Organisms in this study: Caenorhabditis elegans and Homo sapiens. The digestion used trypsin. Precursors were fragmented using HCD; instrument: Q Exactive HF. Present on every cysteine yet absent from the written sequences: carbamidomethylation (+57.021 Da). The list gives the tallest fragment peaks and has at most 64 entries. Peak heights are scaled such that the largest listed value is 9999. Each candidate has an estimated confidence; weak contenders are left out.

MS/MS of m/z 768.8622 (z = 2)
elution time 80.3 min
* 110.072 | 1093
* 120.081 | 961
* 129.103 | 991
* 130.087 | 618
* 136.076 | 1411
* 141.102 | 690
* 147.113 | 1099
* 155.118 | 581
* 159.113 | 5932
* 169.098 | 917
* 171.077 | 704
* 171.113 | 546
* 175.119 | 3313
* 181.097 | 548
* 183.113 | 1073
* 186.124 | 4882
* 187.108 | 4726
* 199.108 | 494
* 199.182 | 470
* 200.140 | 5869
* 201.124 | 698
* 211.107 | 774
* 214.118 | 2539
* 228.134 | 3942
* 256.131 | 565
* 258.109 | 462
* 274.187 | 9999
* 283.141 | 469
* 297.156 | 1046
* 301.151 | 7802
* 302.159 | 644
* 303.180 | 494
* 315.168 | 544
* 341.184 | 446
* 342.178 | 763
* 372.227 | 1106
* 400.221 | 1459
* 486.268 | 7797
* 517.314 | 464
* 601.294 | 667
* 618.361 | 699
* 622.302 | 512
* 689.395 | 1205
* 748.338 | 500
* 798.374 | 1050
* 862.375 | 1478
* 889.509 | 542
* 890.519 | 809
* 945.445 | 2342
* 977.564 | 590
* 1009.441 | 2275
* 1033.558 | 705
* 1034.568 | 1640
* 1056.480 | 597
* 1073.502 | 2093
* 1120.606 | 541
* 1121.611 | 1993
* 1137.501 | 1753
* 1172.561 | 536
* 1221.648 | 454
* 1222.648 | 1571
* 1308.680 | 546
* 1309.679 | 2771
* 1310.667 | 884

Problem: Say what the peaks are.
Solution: 175.119 -> y1+, 274.187 -> y2+, 486.268 -> y4+, 601.294 -> y5+, 862.375 -> y7+, 1009.441 -> y8+, 1137.501 -> y9+, 187.108 -> b2+, 301.151 -> b3+, 400.221 -> b4+, 798.374 -> y7-CH4SO+, 945.445 -> y8-CH4SO+, 1073.502 -> y9-CH4SO+, 169.098 -> b2-H2O+, 283.141 -> b3-H2O+, 159.113 -> a2+, 372.227 -> a4+, 186.124 -> VN-CO internal, 200.140 -> VQ-CO internal, 214.118 -> VN internal, 228.134 -> VQ internal, 342.178 -> NVQ internal, 120.081 -> Imm-F

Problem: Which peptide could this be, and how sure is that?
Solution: SVNVQFNM(+15.99)DPDVR
ID confidence: 99%